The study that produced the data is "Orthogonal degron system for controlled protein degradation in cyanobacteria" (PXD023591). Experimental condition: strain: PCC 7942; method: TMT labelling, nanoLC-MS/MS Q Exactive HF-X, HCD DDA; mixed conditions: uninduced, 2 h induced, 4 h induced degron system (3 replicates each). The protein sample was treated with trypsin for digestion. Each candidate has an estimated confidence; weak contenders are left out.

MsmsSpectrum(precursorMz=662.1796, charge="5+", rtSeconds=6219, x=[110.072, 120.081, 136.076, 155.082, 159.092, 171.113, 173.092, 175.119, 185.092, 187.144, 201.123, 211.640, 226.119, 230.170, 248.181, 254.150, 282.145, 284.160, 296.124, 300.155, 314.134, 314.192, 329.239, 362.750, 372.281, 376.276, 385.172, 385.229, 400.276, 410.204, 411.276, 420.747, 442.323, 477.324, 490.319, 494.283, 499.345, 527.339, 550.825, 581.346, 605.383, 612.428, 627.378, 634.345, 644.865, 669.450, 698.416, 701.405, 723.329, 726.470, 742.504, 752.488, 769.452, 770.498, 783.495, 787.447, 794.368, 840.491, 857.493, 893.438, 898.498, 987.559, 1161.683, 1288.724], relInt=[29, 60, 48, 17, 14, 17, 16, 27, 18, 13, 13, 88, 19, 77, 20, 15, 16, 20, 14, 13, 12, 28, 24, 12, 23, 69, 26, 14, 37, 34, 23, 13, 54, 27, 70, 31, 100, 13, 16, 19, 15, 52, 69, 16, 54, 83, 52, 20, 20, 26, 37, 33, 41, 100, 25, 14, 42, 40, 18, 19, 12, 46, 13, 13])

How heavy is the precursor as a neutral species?
(m/z − 1.00728) × 5 = 3305.862 Da.

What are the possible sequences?
(tmt)-GIVLGTPPSQPSEAVATALSTIFAAAHNK(tmt)
Confidence in the match: confident, 99%

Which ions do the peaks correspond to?
y1 = 376.276, y2 = 490.319, y3 = 627.378, y3²⁺ = 314.192, y4 = 698.416, y5 = 769.452, y5²⁺ = 385.229, y6 = 840.491, y6²⁺ = 420.747, y7 = 987.559, y7²⁺ = 494.283, y8²⁺ = 550.825, y10 = 1288.724, y10²⁺ = 644.865, y11²⁺ = 701.405, y13²⁺ = 787.447, b2 = 400.276, b3 = 499.345, b4 = 612.428, b5 = 669.450, b6 = 770.498, b6-H2O = 752.488, b10-H2O = 1161.683, a2 = 372.281, a6 = 742.504, internal-AT-H2O = 155.082, internal-LG = 171.113, internal-AT = 173.092, internal-PS = 185.092, internal-LS = 201.123, internal-QP = 226.119, internal-PPS = 282.145, internal-PSE-H2O = 296.124, internal-EAV = 300.155, internal-PSE = 314.134, internal-PSEA = 385.172, internal-PPSQ = 410.204, Imm-H = 110.072, Imm-F = 120.081, intact tag = 230.170

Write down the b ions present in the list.
b2, b3, b4, b5 and b6.

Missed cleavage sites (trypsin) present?
The peptide contains none.

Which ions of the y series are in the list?
y1, y2, y3, y4, y5, y6, y7, y8, y10, y11 and y13.

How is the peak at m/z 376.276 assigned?
m/z 376.276 is due to y1, that is, the last residue (K), charge 1+.